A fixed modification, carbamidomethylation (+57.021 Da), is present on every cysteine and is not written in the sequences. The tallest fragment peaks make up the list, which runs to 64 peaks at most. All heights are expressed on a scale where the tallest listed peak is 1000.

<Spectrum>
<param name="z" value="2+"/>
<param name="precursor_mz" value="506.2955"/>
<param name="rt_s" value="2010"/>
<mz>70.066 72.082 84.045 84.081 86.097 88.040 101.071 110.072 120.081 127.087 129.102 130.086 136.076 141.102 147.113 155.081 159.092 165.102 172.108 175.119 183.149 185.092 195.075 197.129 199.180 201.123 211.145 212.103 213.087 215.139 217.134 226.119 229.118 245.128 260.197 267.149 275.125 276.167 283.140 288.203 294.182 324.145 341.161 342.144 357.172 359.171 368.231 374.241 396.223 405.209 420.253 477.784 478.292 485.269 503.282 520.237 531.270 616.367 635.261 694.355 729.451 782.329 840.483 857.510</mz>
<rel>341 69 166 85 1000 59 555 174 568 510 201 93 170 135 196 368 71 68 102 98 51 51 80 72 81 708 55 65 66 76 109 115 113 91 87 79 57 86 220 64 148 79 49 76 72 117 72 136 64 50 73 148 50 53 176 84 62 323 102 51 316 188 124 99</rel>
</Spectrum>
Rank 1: GPQLLENLK
Confidence: confident, 99%
Mods: none
Calculated monoisotopic mass: 1010.5760 Da
Mass error: +0.4 ppm
Matched intensity: 55%
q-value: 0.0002
Protein match: KASH domain-containing protein (PSYICH_LOCUS12718, A0A9P0D983)
Location: 2145-2153
Species: Psylliodes chrysocephalus
Residues the ladder does not order: none
Annotation:
70.066 → imm(P)
84.045 → imm(E-H2O)
84.081 → imm(K-NH3)
86.097 → imm(L/I)
101.071 → imm(Q)
127.087 → a2
129.102 → y1-H2O
130.086 → y1-NH3
147.113 → y1
155.081 → b2
226.119 → PQ internal
260.197 → y2
283.140 → b3
368.231 → a4
374.241 → y3
396.223 → b4
420.253 → y7-H2O 2+
477.784 → y8 2+
485.269 → y4-H2O
503.282 → y4
616.367 → y5
729.451 → y6
840.483 → y7-NH3
857.510 → y7

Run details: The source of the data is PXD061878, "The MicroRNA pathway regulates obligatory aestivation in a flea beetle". The sample comes from Psylliodes chrysocephalus. Experimental condition: material: whole body, adult females (pool of 4). Proteins were cut into peptides with trypsin. Spectra were recorded on Q Exactive using HCD fragmentation.